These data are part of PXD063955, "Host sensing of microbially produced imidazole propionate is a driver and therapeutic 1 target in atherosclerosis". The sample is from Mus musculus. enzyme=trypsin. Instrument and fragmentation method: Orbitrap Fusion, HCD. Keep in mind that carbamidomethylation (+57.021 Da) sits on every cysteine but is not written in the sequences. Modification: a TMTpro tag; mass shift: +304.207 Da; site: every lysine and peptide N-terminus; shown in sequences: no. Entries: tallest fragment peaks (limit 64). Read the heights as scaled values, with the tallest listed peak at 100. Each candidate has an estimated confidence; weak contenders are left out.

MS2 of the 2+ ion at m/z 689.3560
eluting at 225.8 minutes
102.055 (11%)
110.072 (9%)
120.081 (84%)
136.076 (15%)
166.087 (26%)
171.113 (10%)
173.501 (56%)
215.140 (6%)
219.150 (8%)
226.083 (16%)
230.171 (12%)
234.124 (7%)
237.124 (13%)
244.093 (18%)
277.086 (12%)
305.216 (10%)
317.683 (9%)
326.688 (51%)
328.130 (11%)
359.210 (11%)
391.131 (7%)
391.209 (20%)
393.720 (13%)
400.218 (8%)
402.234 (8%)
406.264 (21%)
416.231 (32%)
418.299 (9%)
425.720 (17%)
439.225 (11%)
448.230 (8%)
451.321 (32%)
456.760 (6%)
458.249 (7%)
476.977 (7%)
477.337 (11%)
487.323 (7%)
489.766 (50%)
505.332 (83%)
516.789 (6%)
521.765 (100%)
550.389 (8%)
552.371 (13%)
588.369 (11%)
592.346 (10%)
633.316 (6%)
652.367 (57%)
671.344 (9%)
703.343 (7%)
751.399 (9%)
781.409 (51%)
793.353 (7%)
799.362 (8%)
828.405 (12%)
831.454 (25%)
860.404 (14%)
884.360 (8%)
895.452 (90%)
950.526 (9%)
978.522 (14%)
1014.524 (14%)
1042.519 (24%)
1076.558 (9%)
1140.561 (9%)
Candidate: TVM[Oxidation]ENFVAF
Reliability: 99%
Also possible: none
Mods: oxidation on M3 | Calculated monoisotopic mass: 1376.6971 Da | Precursor error: +0.3 ppm | Matched intensity: 43% | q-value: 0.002 | Protein: Albumin (ALB, P02769) | Residues: 569-577 | Precursor neutral mass: 1376.697 Da | Specificity: one end was not made by the enzyme | Residues whose order the peaks leave open: none
Fragment matches:
102.055 (11%) "immonium E"
110.072 (9%) "?"
120.081 (84%) "immonium F"
136.076 (15%) "?"
166.087 (26%) "y1"
171.113 (10%) "?"
173.501 (56%) "?"
215.140 (6%) "?"
219.150 (8%) "?"
226.083 (16%) "?"
230.171 (12%) "?"
234.124 (7%) "?"
237.124 (13%) "y2"
244.093 (18%) "?"
277.086 (12%) "?"
305.216 (10%) "intact tag"
317.683 (9%) "?"
326.688 (51%) "?"
328.130 (11%) "?"
359.210 (11%) "?"
391.131 (7%) "M[Oxidation]EN internal"
391.209 (20%) "?"
393.720 (13%) "?"
400.218 (8%) "?"
402.234 (8%) "?"
406.264 (21%) "b1"
416.231 (32%) "?"
418.299 (9%) "?"
425.720 (17%) "?"
439.225 (11%) "?"
448.230 (8%) "?"
451.321 (32%) "?"
456.760 (6%) "?"
458.249 (7%) "?"
476.977 (7%) "?"
477.337 (11%) "a2"
487.323 (7%) "b2-H2O"
489.766 (50%) "?"
505.332 (83%) "b2"
516.789 (6%) "?"
521.765 (100%) "?"
550.389 (8%) "?"
552.371 (13%) "?"
588.369 (11%) "b3-CH4SO"
592.346 (10%) "?"
633.316 (6%) "?"
652.367 (57%) "b3"
671.344 (9%) "?"
703.343 (7%) "?"
751.399 (9%) "?"
781.409 (51%) "b4"
793.353 (7%) "?"
799.362 (8%) "?"
828.405 (12%) "?"
831.454 (25%) "b5-CH4SO"
860.404 (14%) "?"
884.360 (8%) "?"
895.452 (90%) "b5"
950.526 (9%) "?"
978.522 (14%) "b6-CH4SO"
1014.524 (14%) "a6"
1042.519 (24%) "b6"
1076.558 (9%) "?"
1140.561 (9%) "?"